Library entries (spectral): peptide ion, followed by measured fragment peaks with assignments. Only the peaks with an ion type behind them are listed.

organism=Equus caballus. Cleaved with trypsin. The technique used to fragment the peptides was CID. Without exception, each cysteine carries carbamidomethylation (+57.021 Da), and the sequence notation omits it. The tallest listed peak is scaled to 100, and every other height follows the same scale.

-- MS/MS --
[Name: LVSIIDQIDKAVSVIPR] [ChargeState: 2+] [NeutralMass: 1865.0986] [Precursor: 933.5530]
86.096 <23> imm. L/I
185.162 <31> a2+
255.144 <28> y2-NH3+
272.171 <100> y2+
300.187 <51> b3+
395.267 <87> b4-H2O+
413.274 <51> b4+
563.335 <26> b10++
670.416 <24> y6+
827.469 <45> y15++
924.558 <22> p-H2O++
925.036 <29> p-NH3++
984.591 <70> y9+
1225.710 <26> y11+
Probability correct: 99%